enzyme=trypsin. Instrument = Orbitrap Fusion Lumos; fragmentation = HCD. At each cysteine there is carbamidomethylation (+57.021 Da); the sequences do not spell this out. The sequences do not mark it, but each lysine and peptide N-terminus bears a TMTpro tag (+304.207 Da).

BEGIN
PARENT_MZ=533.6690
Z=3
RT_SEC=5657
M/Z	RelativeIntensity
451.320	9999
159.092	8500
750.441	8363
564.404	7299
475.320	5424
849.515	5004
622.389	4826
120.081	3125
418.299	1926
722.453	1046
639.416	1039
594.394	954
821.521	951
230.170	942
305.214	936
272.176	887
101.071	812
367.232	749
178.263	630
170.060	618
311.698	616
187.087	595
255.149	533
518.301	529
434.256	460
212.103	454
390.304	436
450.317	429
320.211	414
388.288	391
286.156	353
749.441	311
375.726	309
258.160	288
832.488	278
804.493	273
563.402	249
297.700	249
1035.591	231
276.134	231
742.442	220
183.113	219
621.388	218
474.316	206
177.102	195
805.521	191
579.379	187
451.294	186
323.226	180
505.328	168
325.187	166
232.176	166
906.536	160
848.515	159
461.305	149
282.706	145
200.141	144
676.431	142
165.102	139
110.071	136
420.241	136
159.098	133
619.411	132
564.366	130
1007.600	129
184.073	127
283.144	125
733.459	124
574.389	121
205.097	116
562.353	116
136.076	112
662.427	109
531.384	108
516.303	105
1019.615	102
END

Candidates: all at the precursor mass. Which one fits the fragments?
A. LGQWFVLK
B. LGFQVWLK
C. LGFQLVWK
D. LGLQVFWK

Option B. Counting the matched b and y ions gives 6 for A, 9 for B, 5 for C and 3 for D.

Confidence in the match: confident, 99%
Fragment ions:
mz,ion
451.320,y1
564.404,y2
282.706,y2²⁺
418.299,b1
475.320,b2
622.389,b3
750.441,b4
849.515,b5
1035.591,b6
733.459,y3-NH3
367.232,y3-NH3²⁺
832.488,b5-NH3
390.304,a1
594.394,a3
722.453,a4
821.521,a5
1007.600,a6
177.102,int. GF-CO
205.097,int. GF
258.160,int. VW-CO
276.134,int. FQ
286.156,int. VW
101.071,imm Q
120.081,imm F
159.092,imm W
305.214,cleaved tag